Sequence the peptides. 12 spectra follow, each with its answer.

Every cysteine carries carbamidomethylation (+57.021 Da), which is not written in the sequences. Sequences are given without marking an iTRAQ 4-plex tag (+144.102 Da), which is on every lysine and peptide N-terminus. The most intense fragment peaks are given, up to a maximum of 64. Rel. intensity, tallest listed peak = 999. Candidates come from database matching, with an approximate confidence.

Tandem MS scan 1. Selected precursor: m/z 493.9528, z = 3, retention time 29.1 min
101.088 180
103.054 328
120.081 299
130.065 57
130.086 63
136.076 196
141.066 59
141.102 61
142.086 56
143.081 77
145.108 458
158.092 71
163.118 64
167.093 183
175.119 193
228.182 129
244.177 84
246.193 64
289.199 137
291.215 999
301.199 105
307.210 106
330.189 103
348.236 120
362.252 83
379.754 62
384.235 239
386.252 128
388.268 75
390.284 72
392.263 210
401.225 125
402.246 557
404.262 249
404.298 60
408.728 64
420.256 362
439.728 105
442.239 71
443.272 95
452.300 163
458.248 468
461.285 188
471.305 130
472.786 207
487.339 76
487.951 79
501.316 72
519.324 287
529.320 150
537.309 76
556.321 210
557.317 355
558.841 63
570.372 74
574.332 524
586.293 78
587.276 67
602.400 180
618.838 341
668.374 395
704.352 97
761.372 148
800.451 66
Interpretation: VYEGERPLTK
Assignment confidence: 0.99
Precursor mass error: +2.0 ppm
Bonds covered: 7 of 9
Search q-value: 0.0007
Ions assigned:
101.088 180 none
103.054 328 none
120.081 299 none
130.065 57 none
130.086 63 none
136.076 196 imm Y
141.066 59 none
141.102 61 none
142.086 56 none
143.081 77 none
145.108 458 whole tag
158.092 71 none
163.118 64 none
167.093 183 none
175.119 193 none
228.182 129 none
244.177 84 b1
246.193 64 none
289.199 137 none
291.215 999 y1
301.199 105 none
307.210 106 none
330.189 103 none
348.236 120 none
362.252 83 none
379.754 62 y5^2
384.235 239 none
386.252 128 none
388.268 75 none
390.284 72 none
392.263 210 y2
401.225 125 none
402.246 557 none
404.262 249 none
404.298 60 none
408.728 64 none
420.256 362 none
439.728 105 b6^2
442.239 71 none
443.272 95 none
452.300 163 none
458.248 468 none
461.285 188 none
471.305 130 none
472.786 207 y7^2
487.339 76 y3-H2O
487.951 79 p-H2O^3
501.316 72 none
519.324 287 none
529.320 150 none
537.309 76 y8^2
556.321 210 none
557.317 355 none
558.841 63 none
570.372 74 none
574.332 524 none
586.293 78 none
587.276 67 none
602.400 180 y4
618.838 341 y9^2
668.374 395 none
704.352 97 none
761.372 148 none
800.451 66 none

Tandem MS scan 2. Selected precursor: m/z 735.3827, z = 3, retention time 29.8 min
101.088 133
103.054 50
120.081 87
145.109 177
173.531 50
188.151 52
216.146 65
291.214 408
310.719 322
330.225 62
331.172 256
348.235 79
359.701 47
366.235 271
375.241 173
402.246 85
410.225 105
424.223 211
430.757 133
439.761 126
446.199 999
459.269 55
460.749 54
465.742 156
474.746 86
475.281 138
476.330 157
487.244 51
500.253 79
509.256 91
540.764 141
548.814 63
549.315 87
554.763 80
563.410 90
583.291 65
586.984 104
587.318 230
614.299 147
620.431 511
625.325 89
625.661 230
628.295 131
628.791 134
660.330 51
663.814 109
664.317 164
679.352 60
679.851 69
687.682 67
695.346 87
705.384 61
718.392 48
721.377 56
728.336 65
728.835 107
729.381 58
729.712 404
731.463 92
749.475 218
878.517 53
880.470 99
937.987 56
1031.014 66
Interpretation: ADDKETCFAEEGKK
Assignment confidence: 0.99
Precursor mass error: -0.7 ppm
Bonds covered: 13 of 13
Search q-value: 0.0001
Ions assigned:
101.088 133 none
103.054 50 none
120.081 87 imm F
145.109 177 whole tag
173.531 50 none
188.151 52 a1
216.146 65 b1
291.214 408 y1
310.719 322 y3^2
330.225 62 internal-GK
331.172 256 b2
348.235 79 none
359.701 47 b4^2
366.235 271 y4-H2O^2
375.241 173 y4^2
402.246 85 internal-KE
410.225 105 none
424.223 211 b5^2
430.757 133 y5-H2O^2
439.761 126 y5^2
446.199 999 b3
459.269 55 internal-EGK
460.749 54 none
465.742 156 b6-H2O^2
474.746 86 b6^2
475.281 138 y6^2
476.330 157 none
487.244 51 none
500.253 79 none
509.256 91 none
540.764 141 none
548.814 63 y7^2
549.315 87 y7^2+i
554.763 80 b7^2
563.410 90 y2
583.291 65 none
586.984 104 y11^3
587.318 230 none
614.299 147 none
620.431 511 y3
625.325 89 y12^3
625.661 230 none
628.295 131 b8^2
628.791 134 b8^2+i
660.330 51 none
663.814 109 b9^2
664.317 164 b9^2+i
679.352 60 y9^2
679.851 69 y9^2+i
687.682 67 none
695.346 87 none
705.384 61 none
718.392 48 b4
721.377 56 none
728.336 65 b10^2
728.835 107 b10^2+i
729.381 58 p-H2O^3
729.712 404 p-NH3^3
731.463 92 y4-H2O
749.475 218 y4
878.517 53 y5
880.470 99 none
937.987 56 none
1031.014 66 none

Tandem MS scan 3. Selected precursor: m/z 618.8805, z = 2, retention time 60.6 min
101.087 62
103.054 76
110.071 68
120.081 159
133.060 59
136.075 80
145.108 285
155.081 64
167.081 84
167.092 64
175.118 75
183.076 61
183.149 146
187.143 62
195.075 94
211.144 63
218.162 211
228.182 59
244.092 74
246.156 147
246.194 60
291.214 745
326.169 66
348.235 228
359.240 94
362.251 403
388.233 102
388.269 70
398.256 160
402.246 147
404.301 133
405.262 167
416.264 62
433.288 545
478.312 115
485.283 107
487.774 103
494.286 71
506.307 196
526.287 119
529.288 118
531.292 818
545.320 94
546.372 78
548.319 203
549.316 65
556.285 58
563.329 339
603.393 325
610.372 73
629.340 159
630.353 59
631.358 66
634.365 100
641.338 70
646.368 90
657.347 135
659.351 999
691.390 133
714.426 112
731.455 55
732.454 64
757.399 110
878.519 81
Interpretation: TIFQGIAAK
Assignment confidence: 0.99
Precursor mass error: -1.4 ppm
Bonds covered: 8 of 8
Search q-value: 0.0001
Ions assigned:
101.087 62 none
103.054 76 none
110.071 68 none
120.081 159 imm F
133.060 59 none
136.075 80 none
145.108 285 whole tag
155.081 64 none
167.081 84 none
167.092 64 none
175.118 75 none
183.076 61 none
183.149 146 none
187.143 62 none
195.075 94 none
211.144 63 none
218.162 211 a1
228.182 59 none
244.092 74 none
246.156 147 b1
246.194 60 none
291.214 745 y1
326.169 66 none
348.235 228 none
359.240 94 b2
362.251 403 y2
388.233 102 none
388.269 70 none
398.256 160 none
402.246 147 none
404.301 133 none
405.262 167 none
416.264 62 y3-NH3
433.288 545 y3
478.312 115 a3
485.283 107 none
487.774 103 none
494.286 71 none
506.307 196 b3
526.287 119 none
529.288 118 none
531.292 818 none
545.320 94 none
546.372 78 y4
548.319 203 none
549.316 65 none
556.285 58 none
563.329 339 none
603.393 325 y5
610.372 73 p-NH3^2
629.340 159 none
630.353 59 none
631.358 66 none
634.365 100 b4
641.338 70 none
646.368 90 none
657.347 135 none
659.351 999 none
691.390 133 b5
714.426 112 y6-NH3
731.455 55 y6
732.454 64 none
757.399 110 none
878.519 81 y7

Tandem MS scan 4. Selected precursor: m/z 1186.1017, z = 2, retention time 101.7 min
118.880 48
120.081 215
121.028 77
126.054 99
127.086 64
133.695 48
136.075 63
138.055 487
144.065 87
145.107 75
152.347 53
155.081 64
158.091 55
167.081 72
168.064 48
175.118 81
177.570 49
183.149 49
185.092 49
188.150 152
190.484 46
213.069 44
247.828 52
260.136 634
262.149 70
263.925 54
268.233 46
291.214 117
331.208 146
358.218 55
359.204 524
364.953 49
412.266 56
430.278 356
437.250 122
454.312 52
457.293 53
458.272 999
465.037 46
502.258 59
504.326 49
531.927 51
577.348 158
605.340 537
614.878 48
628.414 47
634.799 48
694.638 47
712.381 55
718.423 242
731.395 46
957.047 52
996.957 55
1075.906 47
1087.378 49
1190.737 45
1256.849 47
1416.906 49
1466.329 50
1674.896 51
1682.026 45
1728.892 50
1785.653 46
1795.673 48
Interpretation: DVVFLIDGSQSAGPEFQYVR
Assignment confidence: 0.90
Precursor mass error: -3.8 ppm
Bonds covered: 8 of 19
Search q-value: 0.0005
Ions assigned:
118.880 48 none
120.081 215 imm F
121.028 77 none
126.054 99 none
127.086 64 internal-GP-CO
133.695 48 none
136.075 63 imm Y
138.055 487 none
144.065 87 none
145.107 75 none
152.347 53 none
155.081 64 internal-GP
158.091 55 y1-NH3
167.081 72 none
168.064 48 none
175.118 81 y1
177.570 49 none
183.149 49 none
185.092 49 none
188.150 152 none
190.484 46 none
213.069 44 none
247.828 52 none
260.136 634 b1
262.149 70 none
263.925 54 none
268.233 46 none
291.214 117 none
331.208 146 a2
358.218 55 none
359.204 524 b2
364.953 49 none
412.266 56 none
430.278 356 a3
437.250 122 y3
454.312 52 none
457.293 53 none
458.272 999 b3
465.037 46 none
502.258 59 none
504.326 49 none
531.927 51 none
577.348 158 a4
605.340 537 b4
614.878 48 none
628.414 47 none
634.799 48 none
694.638 47 none
712.381 55 y5
718.423 242 b5
731.395 46 none
957.047 52 none
996.957 55 none
1075.906 47 none
1087.378 49 none
1190.737 45 none
1256.849 47 none
1416.906 49 none
1466.329 50 none
1674.896 51 none
1682.026 45 none
1728.892 50 none
1785.653 46 none
1795.673 48 none

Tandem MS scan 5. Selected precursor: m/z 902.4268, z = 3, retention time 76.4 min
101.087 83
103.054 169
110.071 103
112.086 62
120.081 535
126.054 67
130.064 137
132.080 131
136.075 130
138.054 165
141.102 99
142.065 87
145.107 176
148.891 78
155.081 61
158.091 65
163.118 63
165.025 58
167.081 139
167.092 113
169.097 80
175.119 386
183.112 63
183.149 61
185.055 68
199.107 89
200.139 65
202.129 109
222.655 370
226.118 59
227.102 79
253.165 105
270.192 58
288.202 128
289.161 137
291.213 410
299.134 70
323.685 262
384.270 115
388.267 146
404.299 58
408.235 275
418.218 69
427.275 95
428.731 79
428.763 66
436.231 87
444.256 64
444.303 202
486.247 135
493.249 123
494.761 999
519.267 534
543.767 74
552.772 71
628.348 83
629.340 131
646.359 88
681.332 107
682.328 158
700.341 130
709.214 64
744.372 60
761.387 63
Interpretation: GSFTYFAPSNEAWDNLDSDIRR
Assignment confidence: 0.90
Precursor mass error: -2.0 ppm
Bonds covered: 9 of 21
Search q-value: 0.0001
Ions assigned:
101.087 83 none
103.054 169 none
110.071 103 none
112.086 62 imm R-NH3
120.081 535 imm F
126.054 67 none
130.064 137 none
132.080 131 none
136.075 130 imm Y
138.054 165 none
141.102 99 internal-AP-CO
142.065 87 none
145.107 176 whole tag
148.891 78 none
155.081 61 none
158.091 65 y1-NH3
163.118 63 none
165.025 58 none
167.081 139 none
167.092 113 none
169.097 80 internal-AP
175.119 386 y1
183.112 63 none
183.149 61 none
185.055 68 none
199.107 89 none
200.139 65 none
202.129 109 b1
222.655 370 y3^2
226.118 59 none
227.102 79 none
253.165 105 none
270.192 58 internal-IR
288.202 128 none
289.161 137 b2
291.213 410 none
299.134 70 internal-PSN
323.685 262 y5^2
384.270 115 none
388.267 146 none
404.299 58 none
408.235 275 a3
418.218 69 b3-H2O
427.275 95 y3-NH3
428.731 79 y7-H2O^2
428.763 66 none
436.231 87 b3
444.256 64 none
444.303 202 y3
486.247 135 y8-NH3^2
493.249 123 none
494.761 999 y8^2
519.267 534 b4-H2O
543.767 74 none
552.772 71 none
628.348 83 y5-H2O
629.340 131 y5-NH3
646.359 88 y5
681.332 107 none
682.328 158 b5-H2O
700.341 130 b5
709.214 64 none
744.372 60 none
761.387 63 y6

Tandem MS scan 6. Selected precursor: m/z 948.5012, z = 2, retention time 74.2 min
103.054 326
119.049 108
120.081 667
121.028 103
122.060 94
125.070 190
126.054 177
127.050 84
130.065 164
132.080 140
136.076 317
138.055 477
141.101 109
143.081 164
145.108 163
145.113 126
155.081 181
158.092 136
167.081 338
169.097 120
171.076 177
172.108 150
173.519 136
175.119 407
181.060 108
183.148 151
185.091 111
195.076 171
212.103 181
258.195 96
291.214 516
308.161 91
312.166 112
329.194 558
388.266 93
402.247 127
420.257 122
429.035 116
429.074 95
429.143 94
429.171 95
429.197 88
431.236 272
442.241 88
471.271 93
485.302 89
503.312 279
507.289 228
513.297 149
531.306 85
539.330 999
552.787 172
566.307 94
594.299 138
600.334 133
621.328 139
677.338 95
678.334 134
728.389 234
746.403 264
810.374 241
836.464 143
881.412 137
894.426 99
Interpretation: LSWSQLGGSPAEPIPGR
Assignment confidence: 0.90
Precursor mass error: -7.6 ppm
Bonds covered: 7 of 16
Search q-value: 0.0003
Ions assigned:
103.054 326 none
119.049 108 none
120.081 667 none
121.028 103 none
122.060 94 none
125.070 190 none
126.054 177 none
127.050 84 none
130.065 164 none
132.080 140 none
136.076 317 none
138.055 477 none
141.101 109 none
143.081 164 none
145.108 163 whole tag
145.113 126 none
155.081 181 none
158.092 136 y1-NH3
167.081 338 none
169.097 120 none
171.076 177 none
172.108 150 none
173.519 136 none
175.119 407 y1
181.060 108 none
183.148 151 none
185.091 111 none
195.076 171 none
212.103 181 none
258.195 96 b1
291.214 516 none
308.161 91 none
312.166 112 y3-NH3
329.194 558 y3
388.266 93 none
402.247 127 none
420.257 122 none
429.035 116 none
429.074 95 none
429.143 94 none
429.171 95 none
429.197 88 none
431.236 272 none
442.241 88 none
471.271 93 none
485.302 89 none
503.312 279 a3
507.289 228 none
513.297 149 b3-H2O
531.306 85 b3
539.330 999 y5
552.787 172 none
566.307 94 none
594.299 138 none
600.334 133 b4-H2O
621.328 139 none
677.338 95 none
678.334 134 none
728.389 234 b5-H2O
746.403 264 b5
810.374 241 none
836.464 143 y8
881.412 137 none
894.426 99 none

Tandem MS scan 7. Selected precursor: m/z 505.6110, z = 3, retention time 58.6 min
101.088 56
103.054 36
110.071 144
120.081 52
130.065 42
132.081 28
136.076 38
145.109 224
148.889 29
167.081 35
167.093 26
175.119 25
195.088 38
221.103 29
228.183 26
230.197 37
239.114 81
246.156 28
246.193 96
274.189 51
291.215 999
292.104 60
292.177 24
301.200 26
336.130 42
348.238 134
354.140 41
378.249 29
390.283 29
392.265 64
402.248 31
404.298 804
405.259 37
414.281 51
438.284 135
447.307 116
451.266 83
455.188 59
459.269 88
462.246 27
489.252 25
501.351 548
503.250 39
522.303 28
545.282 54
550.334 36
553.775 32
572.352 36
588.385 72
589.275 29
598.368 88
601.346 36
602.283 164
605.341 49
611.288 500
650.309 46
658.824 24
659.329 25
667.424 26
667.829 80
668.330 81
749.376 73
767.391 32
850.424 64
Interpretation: TIYTPGSTVLYR
Assignment confidence: 0.90
Precursor mass error: -9.9 ppm
Bonds covered: 5 of 11
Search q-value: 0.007
Ions assigned:
101.088 56 none
103.054 36 none
110.071 144 none
120.081 52 none
130.065 42 none
132.081 28 none
136.076 38 imm Y
145.109 224 whole tag
148.889 29 none
167.081 35 none
167.093 26 none
175.119 25 y1
195.088 38 none
221.103 29 none
228.183 26 none
230.197 37 none
239.114 81 none
246.156 28 b1
246.193 96 none
274.189 51 none
291.215 999 none
292.104 60 none
292.177 24 none
301.200 26 none
336.130 42 none
348.238 134 none
354.140 41 none
378.249 29 none
390.283 29 none
392.265 64 none
402.248 31 none
404.298 804 none
405.259 37 none
414.281 51 none
438.284 135 none
447.307 116 none
451.266 83 y3
455.188 59 none
459.269 88 none
462.246 27 none
489.252 25 none
501.351 548 none
503.250 39 none
522.303 28 b3
545.282 54 none
550.334 36 y4
553.775 32 none
572.352 36 none
588.385 72 none
589.275 29 none
598.368 88 none
601.346 36 none
602.283 164 none
605.341 49 b4-H2O
611.288 500 none
650.309 46 none
658.824 24 none
659.329 25 none
667.424 26 none
667.829 80 none
668.330 81 none
749.376 73 none
767.391 32 none
850.424 64 none

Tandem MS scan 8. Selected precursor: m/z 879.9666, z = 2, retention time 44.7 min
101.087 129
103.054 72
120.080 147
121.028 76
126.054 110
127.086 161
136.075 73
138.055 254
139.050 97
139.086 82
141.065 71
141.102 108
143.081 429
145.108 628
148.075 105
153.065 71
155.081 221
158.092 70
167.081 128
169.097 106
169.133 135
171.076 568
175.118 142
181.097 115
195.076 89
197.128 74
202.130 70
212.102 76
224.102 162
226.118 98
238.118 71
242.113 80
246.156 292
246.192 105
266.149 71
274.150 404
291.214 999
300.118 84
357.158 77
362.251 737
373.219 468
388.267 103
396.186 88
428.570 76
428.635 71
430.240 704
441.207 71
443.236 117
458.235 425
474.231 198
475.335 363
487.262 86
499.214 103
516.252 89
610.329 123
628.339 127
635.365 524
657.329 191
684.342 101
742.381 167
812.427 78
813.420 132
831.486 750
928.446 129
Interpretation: EVGPTNADPVCLAK
Assignment confidence: 0.99
Precursor mass error: -2.2 ppm
Bonds covered: 11 of 13
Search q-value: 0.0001
Ions assigned:
101.087 129 none
103.054 72 none
120.080 147 none
121.028 76 none
126.054 110 none
127.086 161 internal-GP-CO
136.075 73 none
138.055 254 none
139.050 97 none
139.086 82 none
141.065 71 none
141.102 108 none
143.081 429 none
145.108 628 whole tag
148.075 105 none
153.065 71 none
155.081 221 internal-GP
158.092 70 none
167.081 128 none
169.097 106 none
169.133 135 internal-PV-CO
171.076 568 none
175.118 142 none
181.097 115 none
195.076 89 none
197.128 74 internal-PV
202.130 70 none
212.102 76 none
224.102 162 none
226.118 98 none
238.118 71 none
242.113 80 none
246.156 292 a1
246.192 105 none
266.149 71 none
274.150 404 b1
291.214 999 y1
300.118 84 none
357.158 77 internal-PVC
362.251 737 y2
373.219 468 b2
388.267 103 none
396.186 88 none
428.570 76 none
428.635 71 none
430.240 704 b3
441.207 71 none
443.236 117 none
458.235 425 none
474.231 198 none
475.335 363 y3
487.262 86 none
499.214 103 internal-PTNAD
516.252 89 none
610.329 123 b5-H2O
628.339 127 b5
635.365 524 y4
657.329 191 none
684.342 101 none
742.381 167 b6
812.427 78 none
813.420 132 b7
831.486 750 y6
928.446 129 b8

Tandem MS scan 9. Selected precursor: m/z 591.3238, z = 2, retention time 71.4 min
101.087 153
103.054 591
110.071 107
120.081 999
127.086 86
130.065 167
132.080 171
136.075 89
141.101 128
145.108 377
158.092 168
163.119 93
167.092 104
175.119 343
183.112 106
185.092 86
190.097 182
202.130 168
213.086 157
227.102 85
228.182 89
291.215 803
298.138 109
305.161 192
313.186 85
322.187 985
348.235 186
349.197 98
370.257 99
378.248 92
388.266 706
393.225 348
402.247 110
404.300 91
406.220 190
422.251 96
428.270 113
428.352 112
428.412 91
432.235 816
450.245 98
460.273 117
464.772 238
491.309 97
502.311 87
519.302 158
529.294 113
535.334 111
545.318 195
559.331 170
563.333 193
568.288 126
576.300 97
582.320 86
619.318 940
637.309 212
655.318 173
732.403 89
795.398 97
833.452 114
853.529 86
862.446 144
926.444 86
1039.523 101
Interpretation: GFTIPEAFR
Assignment confidence: 0.99
Precursor mass error: -2.7 ppm
Bonds covered: 7 of 8
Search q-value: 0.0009
Ions assigned:
101.087 153 none
103.054 591 none
110.071 107 none
120.081 999 imm F
127.086 86 none
130.065 167 none
132.080 171 none
136.075 89 none
141.101 128 none
145.108 377 whole tag
158.092 168 y1-NH3
163.119 93 none
167.092 104 none
175.119 343 y1
183.112 106 none
185.092 86 none
190.097 182 none
202.130 168 b1
213.086 157 none
227.102 85 internal-PE
228.182 89 none
291.215 803 none
298.138 109 internal-PEA
305.161 192 y2-NH3
313.186 85 none
322.187 985 y2
348.235 186 none
349.197 98 b2
370.257 99 none
378.248 92 none
388.266 706 none
393.225 348 y3
402.247 110 none
404.300 91 none
406.220 190 none
422.251 96 a3
428.270 113 none
428.352 112 none
428.412 91 none
432.235 816 b3-H2O
450.245 98 b3
460.273 117 none
464.772 238 none
491.309 97 none
502.311 87 none
519.302 158 none
529.294 113 none
535.334 111 a4
545.318 195 b4-H2O
559.331 170 none
563.333 193 b4
568.288 126 none
576.300 97 none
582.320 86 p-H2O^2
619.318 940 y5
637.309 212 none
655.318 173 none
732.403 89 y6
795.398 97 none
833.452 114 y7
853.529 86 none
862.446 144 none
926.444 86 none
1039.523 101 none

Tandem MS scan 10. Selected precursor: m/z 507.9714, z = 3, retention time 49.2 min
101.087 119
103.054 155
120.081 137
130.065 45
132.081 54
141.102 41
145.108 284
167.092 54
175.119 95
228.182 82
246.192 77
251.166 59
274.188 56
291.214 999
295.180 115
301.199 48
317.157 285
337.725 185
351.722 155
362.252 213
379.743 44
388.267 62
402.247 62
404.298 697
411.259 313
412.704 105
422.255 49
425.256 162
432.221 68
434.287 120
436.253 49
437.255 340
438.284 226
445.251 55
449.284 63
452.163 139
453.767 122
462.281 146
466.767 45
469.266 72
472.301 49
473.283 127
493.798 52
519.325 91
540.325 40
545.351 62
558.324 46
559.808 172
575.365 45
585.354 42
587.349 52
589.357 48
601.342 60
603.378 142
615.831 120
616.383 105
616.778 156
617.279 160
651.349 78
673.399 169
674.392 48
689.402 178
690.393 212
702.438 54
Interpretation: GDKLFGPDLK
Assignment confidence: 0.99
Precursor mass error: -0.3 ppm
Bonds covered: 8 of 9
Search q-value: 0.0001
Ions assigned:
101.087 119 none
103.054 155 none
120.081 137 imm F
130.065 45 none
132.081 54 none
141.102 41 none
145.108 284 whole tag
167.092 54 none
175.119 95 none
228.182 82 none
246.192 77 none
251.166 59 none
274.188 56 y1-NH3
291.214 999 y1
295.180 115 b3^2
301.199 48 none
317.157 285 b2
337.725 185 none
351.722 155 b4^2
362.252 213 none
379.743 44 none
388.267 62 none
402.247 62 none
404.298 697 y2
411.259 313 none
412.704 105 none
422.255 49 none
425.256 162 b5^2
432.221 68 none
434.287 120 none
436.253 49 none
437.255 340 none
438.284 226 none
445.251 55 b6-NH3^2
449.284 63 none
452.163 139 none
453.767 122 b6^2
462.281 146 none
466.767 45 none
469.266 72 none
472.301 49 none
473.283 127 none
493.798 52 none
519.325 91 y3
540.325 40 none
545.351 62 none
558.324 46 none
559.808 172 b8^2
575.365 45 none
585.354 42 none
587.349 52 none
589.357 48 b3
601.342 60 none
603.378 142 y8^2
615.831 120 none
616.383 105 y4
616.778 156 none
617.279 160 none
651.349 78 none
673.399 169 y5
674.392 48 none
689.402 178 none
690.393 212 none
702.438 54 b4

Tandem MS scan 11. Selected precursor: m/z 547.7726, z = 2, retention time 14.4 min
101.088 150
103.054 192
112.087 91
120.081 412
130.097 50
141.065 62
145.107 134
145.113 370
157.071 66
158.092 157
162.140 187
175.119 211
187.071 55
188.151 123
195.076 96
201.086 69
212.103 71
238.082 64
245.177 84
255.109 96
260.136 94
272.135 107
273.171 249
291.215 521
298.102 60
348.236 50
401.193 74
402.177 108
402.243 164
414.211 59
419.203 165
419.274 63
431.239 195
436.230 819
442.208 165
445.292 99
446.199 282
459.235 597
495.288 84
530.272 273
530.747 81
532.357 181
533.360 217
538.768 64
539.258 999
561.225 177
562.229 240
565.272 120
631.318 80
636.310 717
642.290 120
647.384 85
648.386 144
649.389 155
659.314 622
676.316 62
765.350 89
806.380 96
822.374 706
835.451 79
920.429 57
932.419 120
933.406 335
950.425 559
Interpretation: QGEAEFNR
Assignment confidence: 0.99
Precursor mass error: +2.9 ppm
Bonds covered: 7 of 7
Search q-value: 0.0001
Ions assigned:
101.088 150 none
103.054 192 none
112.087 91 imm R-NH3
120.081 412 imm F
130.097 50 none
141.065 62 none
145.107 134 none
145.113 370 none
157.071 66 none
158.092 157 y1-NH3
162.140 187 none
175.119 211 y1
187.071 55 internal-GE
188.151 123 none
195.076 96 none
201.086 69 internal-EA
212.103 71 none
238.082 64 none
245.177 84 none
255.109 96 none
260.136 94 none
272.135 107 y2-NH3
273.171 249 b1
291.215 521 none
298.102 60 none
348.236 50 none
401.193 74 none
402.177 108 none
402.243 164 none
414.211 59 none
419.203 165 y3-NH3
419.274 63 none
431.239 195 a3
436.230 819 y3
442.208 165 b3-NH3
445.292 99 none
446.199 282 none
459.235 597 b3
495.288 84 none
530.272 273 b4
530.747 81 none
532.357 181 none
533.360 217 none
538.768 64 p-H2O^2
539.258 999 p-NH3^2
561.225 177 none
562.229 240 none
565.272 120 y4
631.318 80 a5
636.310 717 y5
642.290 120 b5-NH3
647.384 85 none
648.386 144 none
649.389 155 none
659.314 622 b5
676.316 62 none
765.350 89 y6
806.380 96 b6
822.374 706 y7
835.451 79 none
920.429 57 b7
932.419 120 none
933.406 335 none
950.425 559 none

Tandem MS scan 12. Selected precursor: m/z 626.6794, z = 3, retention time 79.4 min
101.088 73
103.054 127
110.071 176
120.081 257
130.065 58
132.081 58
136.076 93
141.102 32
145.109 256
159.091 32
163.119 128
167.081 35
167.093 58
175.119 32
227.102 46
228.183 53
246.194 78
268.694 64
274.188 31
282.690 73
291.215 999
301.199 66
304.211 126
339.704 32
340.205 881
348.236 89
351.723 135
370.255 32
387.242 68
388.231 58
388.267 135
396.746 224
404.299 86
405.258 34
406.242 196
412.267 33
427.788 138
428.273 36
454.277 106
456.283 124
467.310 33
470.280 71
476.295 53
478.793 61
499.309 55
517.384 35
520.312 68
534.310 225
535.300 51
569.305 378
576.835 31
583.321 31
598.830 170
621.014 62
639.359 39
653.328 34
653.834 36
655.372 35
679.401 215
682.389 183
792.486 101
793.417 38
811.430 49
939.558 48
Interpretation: FKDIFQEIYDK
Assignment confidence: 0.99
Precursor mass error: -7.3 ppm
Bonds covered: 9 of 10
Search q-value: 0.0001
Ions assigned:
101.088 73 none
103.054 127 none
110.071 176 none
120.081 257 imm F
130.065 58 none
132.081 58 none
136.076 93 imm Y
141.102 32 none
145.109 256 whole tag
159.091 32 none
163.119 128 none
167.081 35 none
167.093 58 none
175.119 32 none
227.102 46 none
228.183 53 none
246.194 78 none
268.694 64 none
274.188 31 y1-NH3
282.690 73 b2^2
291.215 999 y1
301.199 66 none
304.211 126 none
339.704 32 none
340.205 881 b3^2
348.236 89 none
351.723 135 none
370.255 32 none
387.242 68 none
388.231 58 y2-H2O
388.267 135 none
396.746 224 b4^2
404.299 86 none
405.258 34 none
406.242 196 y2
412.267 33 none
427.788 138 none
428.273 36 none
454.277 106 none
456.283 124 none
467.310 33 none
470.280 71 b5^2
476.295 53 none
478.793 61 none
499.309 55 none
517.384 35 none
520.312 68 none
534.310 225 b6^2
535.300 51 none
569.305 378 y3
576.835 31 none
583.321 31 none
598.830 170 b7^2
621.014 62 p-NH3^3
639.359 39 none
653.328 34 none
653.834 36 none
655.372 35 b8^2
679.401 215 b3
682.389 183 y4
792.486 101 b4
793.417 38 y5-H2O
811.430 49 y5
939.558 48 b5

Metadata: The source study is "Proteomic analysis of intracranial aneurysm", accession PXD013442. The sample material stems from Homo sapiens. Recorded for this sample: material: brain vessel tissue; groups in itraq mix: control and three intracranial aneurysm subgroups (pooled). Protein digestion was performed with trypsin. Fragmentation by HCD; spectra measured on LTQ Orbitrap.